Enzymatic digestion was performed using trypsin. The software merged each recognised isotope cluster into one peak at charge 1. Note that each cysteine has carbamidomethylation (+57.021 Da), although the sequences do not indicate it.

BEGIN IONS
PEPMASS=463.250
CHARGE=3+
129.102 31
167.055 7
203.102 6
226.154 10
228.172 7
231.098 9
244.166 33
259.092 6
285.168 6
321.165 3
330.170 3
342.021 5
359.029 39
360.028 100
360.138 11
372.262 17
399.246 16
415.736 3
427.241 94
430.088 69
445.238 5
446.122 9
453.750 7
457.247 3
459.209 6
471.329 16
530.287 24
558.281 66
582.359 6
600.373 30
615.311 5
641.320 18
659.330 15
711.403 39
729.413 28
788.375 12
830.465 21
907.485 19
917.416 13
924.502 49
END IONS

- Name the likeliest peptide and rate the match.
  RQAAMTEEVKPK (99%)

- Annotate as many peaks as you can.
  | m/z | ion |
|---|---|
| 427.241 | b4 |
| 558.281 | b5 |
| 711.403 | y6-H2O |
| 244.166 | y2 |
| 129.102 | y1-H2O |
| 600.373 | y5 |
| 729.413 | y6 |
| 530.287 | a5 |
| 830.465 | y7 |
| 641.320 | b6-H2O |
| 372.262 | y3 |
| 399.246 | a4 |
| 471.329 | y4 |
| 659.330 | b6 |
| 917.416 | b8 |
| 788.375 | b7 |
| 360.138 | TEE internal |
| 226.154 | y2-H2O |
| 231.098 | TE internal |
| 228.172 | VK internal |
| 582.359 | y5-H2O |
| 285.168 | b2 |
| 259.092 | EE internal |
| 203.102 | TE-CO internal |
| 459.209 | b8 2+ |
| 457.247 | precursor-H2O 3+ |
| 330.170 | b6 2+ |
| 415.736 | y7 2+ |
| 321.165 | b6-H2O 2+ |

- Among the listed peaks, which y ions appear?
  y2, y3, y4, y5, y6 and y7.